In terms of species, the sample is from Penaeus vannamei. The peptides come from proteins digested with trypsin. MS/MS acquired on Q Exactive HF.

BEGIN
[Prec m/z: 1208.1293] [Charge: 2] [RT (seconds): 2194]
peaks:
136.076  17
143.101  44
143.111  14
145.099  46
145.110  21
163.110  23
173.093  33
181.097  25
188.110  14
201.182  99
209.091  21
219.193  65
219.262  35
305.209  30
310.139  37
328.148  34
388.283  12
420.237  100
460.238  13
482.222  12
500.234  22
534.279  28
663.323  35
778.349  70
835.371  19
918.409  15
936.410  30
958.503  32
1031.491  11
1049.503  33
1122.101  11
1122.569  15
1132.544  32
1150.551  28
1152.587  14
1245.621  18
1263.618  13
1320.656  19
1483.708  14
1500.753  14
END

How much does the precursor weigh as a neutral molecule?
Computed: 2414.244 Da. Method: (m/z − 1.00728) × 2.

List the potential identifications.
(itraq8)-DNEDGTLTIGYK(itraq8)PTEPG [confident, 99%]

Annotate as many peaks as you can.
420.237	b1
778.349	b4
310.139	PTE-H2O internal
663.323	b3
328.148	PTE internal
1049.503	b7
173.093	y2
1132.544	b8-H2O
958.503	b12(2+)
305.209	cleaved tag
936.410	b6
534.279	b2
1150.551	b8
500.234	y5
835.371	b5
1320.656	b10
1245.621	b9-H2O
136.076	imm(Y)
918.409	b6-H2O
1483.708	b11
1263.618	b9
482.222	y5-H2O
1122.101	b15(2+)
1031.491	b7-H2O